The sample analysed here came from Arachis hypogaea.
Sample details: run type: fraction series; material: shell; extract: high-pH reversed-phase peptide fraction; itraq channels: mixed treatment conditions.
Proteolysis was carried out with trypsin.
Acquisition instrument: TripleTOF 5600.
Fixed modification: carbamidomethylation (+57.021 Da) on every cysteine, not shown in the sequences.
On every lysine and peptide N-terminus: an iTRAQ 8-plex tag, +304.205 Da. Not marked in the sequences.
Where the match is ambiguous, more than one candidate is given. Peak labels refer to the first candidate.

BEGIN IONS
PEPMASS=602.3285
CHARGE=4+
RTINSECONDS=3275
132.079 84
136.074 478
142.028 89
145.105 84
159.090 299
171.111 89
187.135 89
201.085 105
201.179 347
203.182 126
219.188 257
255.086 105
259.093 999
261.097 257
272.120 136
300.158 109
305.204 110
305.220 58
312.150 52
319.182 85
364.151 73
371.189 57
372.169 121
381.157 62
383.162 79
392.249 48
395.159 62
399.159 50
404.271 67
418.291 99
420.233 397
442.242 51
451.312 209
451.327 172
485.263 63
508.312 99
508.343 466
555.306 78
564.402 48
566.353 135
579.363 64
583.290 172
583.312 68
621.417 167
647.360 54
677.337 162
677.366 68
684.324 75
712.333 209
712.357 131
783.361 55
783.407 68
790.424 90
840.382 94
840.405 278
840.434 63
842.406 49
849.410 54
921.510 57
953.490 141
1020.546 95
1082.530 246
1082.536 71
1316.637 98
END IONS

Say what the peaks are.
451.312,y1+
508.343,y2+
621.417,y3+
420.233,b1+
583.312,b2+
712.357,b3+
840.405,b5+
953.490,b6+
1082.530,b7+
1316.637,b9+
392.249,a1+
555.306,a2+
300.158,internal GLE
364.151,internal YEA
136.074,imm Y

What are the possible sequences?
DYEAGLEYAVAEAVLGK (almost certain, 99%)

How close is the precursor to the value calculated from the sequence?
With a calculated m/z of 602.3308, the error comes to -3.8 ppm.

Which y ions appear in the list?
y1, y2 and y3.

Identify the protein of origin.
Chromo domain-containing protein (Ahy_A03g016228, A0A445E2M4), residues 294 to 310; the same sequence is also encoded elsewhere (other genes: 1).